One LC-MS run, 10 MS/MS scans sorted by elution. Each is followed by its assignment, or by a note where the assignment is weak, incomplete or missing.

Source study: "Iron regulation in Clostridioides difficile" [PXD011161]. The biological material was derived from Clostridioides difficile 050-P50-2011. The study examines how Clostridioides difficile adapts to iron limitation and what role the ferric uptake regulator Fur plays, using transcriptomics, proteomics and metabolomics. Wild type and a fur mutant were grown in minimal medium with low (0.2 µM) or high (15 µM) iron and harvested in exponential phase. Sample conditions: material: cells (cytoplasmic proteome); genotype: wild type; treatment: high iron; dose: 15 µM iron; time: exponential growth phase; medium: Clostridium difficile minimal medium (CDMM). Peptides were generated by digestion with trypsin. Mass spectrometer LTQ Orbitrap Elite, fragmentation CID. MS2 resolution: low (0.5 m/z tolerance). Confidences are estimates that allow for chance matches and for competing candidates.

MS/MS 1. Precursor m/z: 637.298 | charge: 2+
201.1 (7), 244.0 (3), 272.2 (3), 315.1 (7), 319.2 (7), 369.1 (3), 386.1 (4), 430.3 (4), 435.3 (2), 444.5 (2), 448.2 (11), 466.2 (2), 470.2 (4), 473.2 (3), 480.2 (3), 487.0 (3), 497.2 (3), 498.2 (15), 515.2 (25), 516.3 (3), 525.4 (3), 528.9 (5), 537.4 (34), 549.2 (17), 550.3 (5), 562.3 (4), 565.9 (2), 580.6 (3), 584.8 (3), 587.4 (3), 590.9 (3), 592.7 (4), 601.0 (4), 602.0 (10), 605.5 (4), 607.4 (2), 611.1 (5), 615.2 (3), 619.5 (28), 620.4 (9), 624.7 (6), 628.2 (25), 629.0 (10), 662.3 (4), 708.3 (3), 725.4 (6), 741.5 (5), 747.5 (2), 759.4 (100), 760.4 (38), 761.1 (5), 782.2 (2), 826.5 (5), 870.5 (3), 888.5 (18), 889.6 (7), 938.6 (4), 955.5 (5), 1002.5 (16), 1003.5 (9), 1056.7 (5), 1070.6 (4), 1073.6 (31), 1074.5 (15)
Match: AQ[+0.9840]ANEPLTEDGK
Certainty: 95%
Mods: deamidation on Q2
Taxon: Clostridioides difficile
Order not fixed by the main ion series: G11-K12
Matched peaks:
ion	m/z
y3	319.2
y4	448.2
y5	549.2
y6	662.3
y7	759.4
y8	888.5
y9	1002.5
y10	1073.6
y10 2+	537.4
y11 2+	602.0
b2	201.1
b3	272.2
b5	515.2
b7	725.4
b8	826.5
b9	955.5
b10	1070.6
y4-H2O	430.3
y8-H2O	870.5
b4-NH3	369.1
b5-H2O	497.2
b5-NH3	498.2
b7-NH3	708.3
prec-H2O 2+	628.2
b5 13C	516.3
y5 13C	550.3
y7 13C	760.4
y8 13C	889.6
y9 13C	1003.5
y10 13C	1074.5

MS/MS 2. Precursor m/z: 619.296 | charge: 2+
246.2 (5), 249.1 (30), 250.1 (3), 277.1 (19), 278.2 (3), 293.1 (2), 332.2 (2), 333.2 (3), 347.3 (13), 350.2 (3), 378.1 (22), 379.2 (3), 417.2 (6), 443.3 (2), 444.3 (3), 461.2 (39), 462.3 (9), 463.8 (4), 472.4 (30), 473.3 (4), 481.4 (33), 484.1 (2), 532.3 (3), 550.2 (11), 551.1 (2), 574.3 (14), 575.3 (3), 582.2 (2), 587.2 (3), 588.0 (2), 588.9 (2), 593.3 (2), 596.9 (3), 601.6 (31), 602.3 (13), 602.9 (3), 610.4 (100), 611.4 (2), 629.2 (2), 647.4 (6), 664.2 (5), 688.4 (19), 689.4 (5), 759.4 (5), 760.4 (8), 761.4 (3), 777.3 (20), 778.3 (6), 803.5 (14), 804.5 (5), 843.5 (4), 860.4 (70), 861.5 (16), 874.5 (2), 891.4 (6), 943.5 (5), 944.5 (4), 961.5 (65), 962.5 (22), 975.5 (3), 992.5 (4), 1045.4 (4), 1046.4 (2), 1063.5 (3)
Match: M[+31.9898]LTGDNINTAR
Certainty: 75%
Matched peaks:
ion	m/z
y2	246.2
y3	347.3
y4	461.2
y5	574.3
y6	688.4
y7	803.5
y8	860.4
y9	961.5
y9 2+	481.4
b2	277.1
b3	378.1
b5	550.2
b6	664.2
b7	777.3
b8	891.4
b9	992.5
b10	1063.5
y4-H2O	443.3
y4-NH3	444.3
y8-NH3	843.5
y9-H2O	943.5
y9-H2O 2+	472.4
b4-H2O	417.2
b5-H2O	532.3
b7-H2O	759.4
b7-NH3	760.4
b8-NH3	874.5
b9-NH3	975.5
b10-H2O	1045.4
a2	249.1
a3	350.2
prec-H2O 2+	610.4
b3 13C	379.2
y4 13C	462.3
b5 13C	551.1
y5 13C	575.3
y6 13C	689.4
b7-NH3 13C	761.4
b7 13C	778.3
y7 13C	804.5
y8 13C	861.5
y9 13C	962.5

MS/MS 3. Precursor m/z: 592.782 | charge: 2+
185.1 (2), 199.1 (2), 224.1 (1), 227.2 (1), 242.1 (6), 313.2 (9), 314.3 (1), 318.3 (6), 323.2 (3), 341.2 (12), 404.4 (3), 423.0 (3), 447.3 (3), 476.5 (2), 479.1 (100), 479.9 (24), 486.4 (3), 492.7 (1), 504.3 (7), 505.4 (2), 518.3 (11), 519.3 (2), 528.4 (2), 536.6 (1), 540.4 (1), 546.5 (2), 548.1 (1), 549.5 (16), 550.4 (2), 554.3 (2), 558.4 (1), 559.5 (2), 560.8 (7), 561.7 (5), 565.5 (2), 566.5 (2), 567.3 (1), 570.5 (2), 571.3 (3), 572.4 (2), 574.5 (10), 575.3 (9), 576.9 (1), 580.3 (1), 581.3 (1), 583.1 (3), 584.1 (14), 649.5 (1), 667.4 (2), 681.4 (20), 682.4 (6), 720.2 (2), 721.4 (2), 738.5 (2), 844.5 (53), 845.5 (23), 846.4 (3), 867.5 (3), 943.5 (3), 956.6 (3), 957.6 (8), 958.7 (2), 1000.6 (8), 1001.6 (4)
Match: SPGVYYAEE[+14.0157]R
Certainty: 85%
Mods: methylation on E9
Taxon: Clostridioides difficile
Order not fixed by the main ion series: E9-R10
Matched peaks:
ion	m/z
y2	318.3
y3	447.3
y4	518.3
y5	681.4
y6	844.5
y7	943.5
y8	1000.6
y9 2+	549.5
b3	242.1
b4	341.2
b5	504.3
b6	667.4
b8	867.5
b4-H2O	323.2
b5-H2O	486.4
a4	313.2
prec-H2O 2+	584.1
b5 13C	505.4
y4 13C	519.3
y5 13C	682.4
y6 13C	845.5
y8 13C	1001.6

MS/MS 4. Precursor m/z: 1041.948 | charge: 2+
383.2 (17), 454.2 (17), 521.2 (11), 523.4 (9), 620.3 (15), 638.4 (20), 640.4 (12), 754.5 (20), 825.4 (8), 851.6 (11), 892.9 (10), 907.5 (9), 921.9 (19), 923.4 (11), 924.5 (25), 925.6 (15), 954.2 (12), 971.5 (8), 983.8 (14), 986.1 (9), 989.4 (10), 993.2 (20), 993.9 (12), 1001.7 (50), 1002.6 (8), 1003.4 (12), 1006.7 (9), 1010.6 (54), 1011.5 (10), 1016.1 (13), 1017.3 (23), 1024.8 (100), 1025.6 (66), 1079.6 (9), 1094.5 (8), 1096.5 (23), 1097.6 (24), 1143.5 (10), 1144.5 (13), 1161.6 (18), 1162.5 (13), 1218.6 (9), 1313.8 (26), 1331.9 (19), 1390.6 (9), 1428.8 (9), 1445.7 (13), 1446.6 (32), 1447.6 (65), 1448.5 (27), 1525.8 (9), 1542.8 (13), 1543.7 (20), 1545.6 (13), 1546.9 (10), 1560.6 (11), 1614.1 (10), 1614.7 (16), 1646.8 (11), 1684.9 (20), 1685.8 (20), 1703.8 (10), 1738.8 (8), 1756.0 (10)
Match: ENGHTVGFM[+15.9949]GDGINDAAAM[+31.9898]K
Certainty: 40%
Matched peaks:
ion	m/z
y5	523.4
y11	1094.5
b9	989.4
b11	1161.6
b12	1218.6
b15	1560.6
b5-H2O	521.2
b8-NH3	825.4
b9-H2O	971.5
b11-H2O	1143.5
b11-NH3	1144.5
b13-H2O	1313.8
b15-H2O	1542.8
b15-NH3	1543.7
b16-NH3	1614.7
b17-H2O	1684.9
b18-H2O	1756.0
b6-H2O or y6-H2O	620.3
y6 or b6	638.4
b14-NH3 or y14-NH3	1428.8
y14 or b14	1445.7
b11 13C	1162.5

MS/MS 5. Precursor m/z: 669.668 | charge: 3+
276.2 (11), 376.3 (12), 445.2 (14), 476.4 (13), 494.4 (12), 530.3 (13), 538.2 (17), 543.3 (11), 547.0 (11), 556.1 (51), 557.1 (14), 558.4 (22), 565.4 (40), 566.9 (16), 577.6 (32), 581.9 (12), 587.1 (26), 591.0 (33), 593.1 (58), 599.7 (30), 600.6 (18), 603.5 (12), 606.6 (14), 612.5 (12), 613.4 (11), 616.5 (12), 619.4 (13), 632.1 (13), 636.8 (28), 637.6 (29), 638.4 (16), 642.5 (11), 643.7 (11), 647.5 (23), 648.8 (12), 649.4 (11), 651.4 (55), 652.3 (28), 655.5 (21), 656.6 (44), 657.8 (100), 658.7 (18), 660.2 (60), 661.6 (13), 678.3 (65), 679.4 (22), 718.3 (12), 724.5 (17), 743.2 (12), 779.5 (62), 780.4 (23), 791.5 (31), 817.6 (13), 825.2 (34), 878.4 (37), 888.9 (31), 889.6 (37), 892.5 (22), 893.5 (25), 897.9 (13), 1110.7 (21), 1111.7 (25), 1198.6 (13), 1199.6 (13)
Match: LVQN[+0.9840]SINSGNTSISLDESK
Certainty: 60%
Other contenders: LVQ[+0.9840]NSINSGNTSISLDESK, probability 15%; LVQNSIN[+0.9840]SGNTSISLDESK, probability 15%
Matched peaks for the first candidate:
ion	m/z
y6	678.3
y7	791.5
y8	878.4
y12 2+	619.4
y17 2+	897.9
b5	543.3
b11 2+	565.4
y11-H2O 2+	566.9
b13-H2O 2+	656.6
y6 13C	679.4

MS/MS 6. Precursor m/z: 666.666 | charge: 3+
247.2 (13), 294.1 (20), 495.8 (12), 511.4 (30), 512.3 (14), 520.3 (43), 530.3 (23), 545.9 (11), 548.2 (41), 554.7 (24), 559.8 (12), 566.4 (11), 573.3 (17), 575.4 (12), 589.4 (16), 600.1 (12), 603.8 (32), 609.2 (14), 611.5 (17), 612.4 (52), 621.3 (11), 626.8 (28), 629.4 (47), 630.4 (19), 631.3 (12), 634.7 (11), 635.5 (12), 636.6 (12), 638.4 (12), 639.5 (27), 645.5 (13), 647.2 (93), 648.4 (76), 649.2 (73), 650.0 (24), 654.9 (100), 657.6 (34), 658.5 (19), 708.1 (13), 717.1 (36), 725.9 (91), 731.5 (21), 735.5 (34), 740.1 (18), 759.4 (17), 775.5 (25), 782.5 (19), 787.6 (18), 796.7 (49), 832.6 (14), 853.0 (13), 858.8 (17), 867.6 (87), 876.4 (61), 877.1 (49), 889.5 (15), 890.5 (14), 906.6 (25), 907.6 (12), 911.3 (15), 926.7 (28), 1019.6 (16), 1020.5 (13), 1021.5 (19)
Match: FVSTLVQDSN[+0.9840]GNSQLIM[+15.9949]K
Certainty: 90%
Mods: deamidation on N10 and oxidation on M17
Order not fixed by the main ion series: F1-V2, S3-T4, V6-Q7
Matched peaks:
ion	m/z
y2	294.1
y4	520.3
y5	648.4
y6	735.5
y8	906.6
y9	1021.5
y9 2+	511.4
y10 2+	554.7
y11 2+	612.4
y13 2+	725.9
y14 2+	782.5
y16 2+	876.4
b2	247.2
b5	548.2
b7	775.5
b11 2+	575.4
b14 2+	740.1
b15 2+	796.7
b16 2+	853.0
b17 2+	926.7
y8-NH3	889.5
b5-H2O	530.3
b6-H2O	629.4
b11-H2O 2+	566.4
b15-H2O 2+	787.6
y8 13C	907.6

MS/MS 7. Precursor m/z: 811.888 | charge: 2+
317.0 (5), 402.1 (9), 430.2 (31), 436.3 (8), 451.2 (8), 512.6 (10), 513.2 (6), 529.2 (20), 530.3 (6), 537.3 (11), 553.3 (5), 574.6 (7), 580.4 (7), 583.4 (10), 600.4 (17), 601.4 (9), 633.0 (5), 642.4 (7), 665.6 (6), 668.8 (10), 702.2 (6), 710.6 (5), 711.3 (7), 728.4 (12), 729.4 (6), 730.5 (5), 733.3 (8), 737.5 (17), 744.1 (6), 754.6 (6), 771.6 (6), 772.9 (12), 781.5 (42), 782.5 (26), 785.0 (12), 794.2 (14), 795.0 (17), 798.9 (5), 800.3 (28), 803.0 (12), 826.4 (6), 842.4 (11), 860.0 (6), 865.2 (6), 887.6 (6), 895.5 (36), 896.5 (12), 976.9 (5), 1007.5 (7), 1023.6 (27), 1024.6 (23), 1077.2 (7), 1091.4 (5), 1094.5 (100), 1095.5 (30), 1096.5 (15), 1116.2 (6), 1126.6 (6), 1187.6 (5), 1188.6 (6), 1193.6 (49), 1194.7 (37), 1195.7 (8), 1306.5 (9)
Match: N[+0.9840]SNIVAQNPFTSDSK
Certainty: 65%
Other contenders: NSN[+0.9840]IVAQNPFTSDSK, probability 30%
Matched peaks for the first candidate:
ion	m/z
y4	436.3
y5	537.3
y7	781.5
y8	895.5
y9	1023.6
y9 2+	512.6
y10	1094.5
y11	1193.6
y14 2+	754.6
b3	317.0
b4	430.2
b5	529.2
b6	600.4
b7	728.4
b8	842.4
b11	1187.6
b6-NH3	583.4
b7-NH3	711.3
a4	402.1
prec-H2O 2+	803.0
b5 13C	530.3
b6 13C	601.4
b7 13C	729.4
y7 13C	782.5
y8 13C	896.5
y10 13C	1095.5
y11 13C	1194.7

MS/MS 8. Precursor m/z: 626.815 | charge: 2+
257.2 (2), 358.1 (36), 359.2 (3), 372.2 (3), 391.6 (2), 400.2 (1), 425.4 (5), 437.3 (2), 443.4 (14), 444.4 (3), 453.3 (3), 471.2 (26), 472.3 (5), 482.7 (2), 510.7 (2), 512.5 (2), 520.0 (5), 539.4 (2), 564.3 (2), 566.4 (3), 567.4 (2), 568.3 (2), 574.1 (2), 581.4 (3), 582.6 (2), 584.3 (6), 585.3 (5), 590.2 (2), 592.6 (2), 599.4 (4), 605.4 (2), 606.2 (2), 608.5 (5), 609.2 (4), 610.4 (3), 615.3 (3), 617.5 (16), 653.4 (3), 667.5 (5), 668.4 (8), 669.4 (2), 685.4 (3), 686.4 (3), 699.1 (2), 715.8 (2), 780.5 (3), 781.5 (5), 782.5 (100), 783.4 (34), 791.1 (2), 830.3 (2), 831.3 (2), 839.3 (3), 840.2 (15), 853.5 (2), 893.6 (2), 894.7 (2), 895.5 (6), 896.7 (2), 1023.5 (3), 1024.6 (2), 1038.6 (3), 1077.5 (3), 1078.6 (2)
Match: unidentified

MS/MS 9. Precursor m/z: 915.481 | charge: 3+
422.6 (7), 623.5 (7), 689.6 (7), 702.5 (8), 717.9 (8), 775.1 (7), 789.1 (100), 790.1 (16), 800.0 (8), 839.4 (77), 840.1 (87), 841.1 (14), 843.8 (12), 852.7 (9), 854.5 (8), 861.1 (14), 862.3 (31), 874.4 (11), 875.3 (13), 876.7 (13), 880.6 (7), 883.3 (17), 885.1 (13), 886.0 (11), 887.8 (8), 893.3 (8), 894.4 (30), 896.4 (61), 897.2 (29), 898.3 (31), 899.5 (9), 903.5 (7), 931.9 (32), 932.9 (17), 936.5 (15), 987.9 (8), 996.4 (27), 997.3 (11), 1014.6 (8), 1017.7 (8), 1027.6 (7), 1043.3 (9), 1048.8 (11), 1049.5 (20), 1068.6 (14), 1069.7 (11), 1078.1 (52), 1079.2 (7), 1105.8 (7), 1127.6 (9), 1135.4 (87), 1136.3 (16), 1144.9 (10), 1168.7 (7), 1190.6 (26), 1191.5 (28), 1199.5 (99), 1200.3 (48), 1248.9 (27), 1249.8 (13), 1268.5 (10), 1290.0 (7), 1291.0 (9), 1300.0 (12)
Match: M[+15.9949]TVQDM[+31.9898]EAITPQALVNIRPVSAAIK
Certainty: 90%
Mods: oxidation on M1 and dioxidation on M6
Taxon: Clostridioides difficile
Order not fixed by the main ion series: M1-T2, A8-T10, P11-V15, N16-I24
Matched peaks:
ion	m/z
y10	1068.6
y15 2+	789.1
y18 2+	931.9
y19 2+	996.4
y20 2+	1078.1
y21 2+	1135.4
y22 2+	1199.5
y22 3+	800.0
y23 2+	1248.9
b7	883.3
b10	1168.7
b24 2+	1300.0
b9-H2O	1049.5
y17 2+ or b16 2+	896.4
b8-H2O or y9-H2O	936.5
y10 13C	1069.7

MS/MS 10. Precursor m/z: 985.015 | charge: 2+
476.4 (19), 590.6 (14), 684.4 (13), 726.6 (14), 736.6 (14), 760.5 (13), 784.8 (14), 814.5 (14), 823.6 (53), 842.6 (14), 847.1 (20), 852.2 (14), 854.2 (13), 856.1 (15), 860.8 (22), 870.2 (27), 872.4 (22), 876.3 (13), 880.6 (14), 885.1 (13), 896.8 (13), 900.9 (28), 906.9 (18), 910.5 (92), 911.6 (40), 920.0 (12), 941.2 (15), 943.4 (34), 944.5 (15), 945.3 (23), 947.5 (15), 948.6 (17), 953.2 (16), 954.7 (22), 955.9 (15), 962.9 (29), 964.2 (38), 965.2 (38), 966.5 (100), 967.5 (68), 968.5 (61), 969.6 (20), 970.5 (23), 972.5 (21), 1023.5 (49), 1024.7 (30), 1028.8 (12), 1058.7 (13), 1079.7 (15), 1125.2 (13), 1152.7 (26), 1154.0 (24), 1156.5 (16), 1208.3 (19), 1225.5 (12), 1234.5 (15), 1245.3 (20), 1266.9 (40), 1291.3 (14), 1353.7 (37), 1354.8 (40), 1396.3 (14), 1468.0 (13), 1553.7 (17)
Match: LSVDSLSNEISSFLDTIK at M+1
Certainty: 99%
Mods: none
Order not fixed by the main ion series: L1-D4, S5-L6, F13-L14, D15-K18
Matched peaks:
ion	m/z
y4	476.4
y6	736.6
y7	823.6
y8	910.5
y9	1023.5
y10	1152.7
y11	1266.9
y12	1353.7
y14	1553.7
b9	945.3
b10	1058.7
b7-H2O	684.4
y8 13C	911.6